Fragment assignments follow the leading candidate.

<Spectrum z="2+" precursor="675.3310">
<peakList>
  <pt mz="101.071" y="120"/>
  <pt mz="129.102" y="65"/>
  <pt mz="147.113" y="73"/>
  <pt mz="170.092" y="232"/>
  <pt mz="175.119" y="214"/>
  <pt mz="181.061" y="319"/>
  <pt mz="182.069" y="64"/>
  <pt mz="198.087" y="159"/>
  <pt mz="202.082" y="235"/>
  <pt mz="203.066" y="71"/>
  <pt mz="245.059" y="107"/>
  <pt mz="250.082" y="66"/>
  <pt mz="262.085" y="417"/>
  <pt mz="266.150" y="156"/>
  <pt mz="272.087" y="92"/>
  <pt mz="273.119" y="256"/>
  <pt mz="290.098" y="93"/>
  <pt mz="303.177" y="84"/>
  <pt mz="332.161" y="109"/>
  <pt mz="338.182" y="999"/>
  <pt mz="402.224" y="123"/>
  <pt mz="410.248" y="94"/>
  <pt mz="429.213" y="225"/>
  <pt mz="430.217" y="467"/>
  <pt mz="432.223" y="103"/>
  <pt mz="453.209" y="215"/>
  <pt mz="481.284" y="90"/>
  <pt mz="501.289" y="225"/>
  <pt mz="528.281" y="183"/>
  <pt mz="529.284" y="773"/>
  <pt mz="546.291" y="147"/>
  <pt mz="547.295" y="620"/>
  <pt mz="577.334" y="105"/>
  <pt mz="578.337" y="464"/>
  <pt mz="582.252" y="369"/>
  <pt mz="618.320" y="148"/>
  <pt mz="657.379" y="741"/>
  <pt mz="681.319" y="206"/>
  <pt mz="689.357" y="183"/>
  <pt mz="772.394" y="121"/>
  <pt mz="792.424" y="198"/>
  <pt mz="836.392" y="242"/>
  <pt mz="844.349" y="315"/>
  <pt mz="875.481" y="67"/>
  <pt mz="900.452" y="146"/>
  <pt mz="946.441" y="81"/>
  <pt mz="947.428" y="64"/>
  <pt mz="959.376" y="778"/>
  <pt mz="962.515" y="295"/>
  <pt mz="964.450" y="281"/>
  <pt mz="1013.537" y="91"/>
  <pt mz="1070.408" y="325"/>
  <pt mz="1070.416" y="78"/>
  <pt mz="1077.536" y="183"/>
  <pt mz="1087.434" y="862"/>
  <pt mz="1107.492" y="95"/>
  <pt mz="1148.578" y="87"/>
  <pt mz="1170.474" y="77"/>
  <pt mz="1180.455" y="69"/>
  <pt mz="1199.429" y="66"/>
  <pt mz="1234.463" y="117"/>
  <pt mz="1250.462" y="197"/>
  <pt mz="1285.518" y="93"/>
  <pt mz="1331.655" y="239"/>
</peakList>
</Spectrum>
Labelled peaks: 175.119 [y1], 303.177 [y2], 432.223 [y3], 618.320 [y5], 689.357 [y6], 836.392 [y7], 964.450 [y8], 1077.536 [y9], 1148.578 [y10], 202.082 [b2], 273.119 [b3], 772.394 [y7-64], 900.452 [y8-64], 946.441 [y8-18], 947.428 [y8-17], 1013.537 [y9-64], 101.071 [imm Q]
ID: NSALQM[Oxidation]ASVEQR
Est. probability: 0.90
Alternative assignments: none close
Chemical formula: C53H92N18O21S | Theoretical neutral mass: 1348.6405 Da | Error: +5.1 ppm | Source protein: Factor of DNA methylation 1-like isoform X1 (LOC107818442, A0A1S4CFK1) | Measured neutral mass: 1348.647 Da

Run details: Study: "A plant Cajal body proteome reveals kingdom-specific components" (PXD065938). Sample from Nicotiana benthamiana. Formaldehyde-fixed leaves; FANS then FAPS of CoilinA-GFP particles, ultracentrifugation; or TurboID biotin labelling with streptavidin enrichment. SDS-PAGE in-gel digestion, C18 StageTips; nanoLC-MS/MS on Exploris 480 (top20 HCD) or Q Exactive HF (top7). Sample conditions: material: leaf nuclear fractions and isolated Cajal bodies; extract: fluorescence-activated sorted nuclei and particles, crosslink reversed; method: label-free, Orbitrap Exploris 480, top20 HCD; pooled peak list. Digestion enzyme: trypsin. Fragment m/z values are singly charged equivalents where a charge could be assigned, and as recorded otherwise.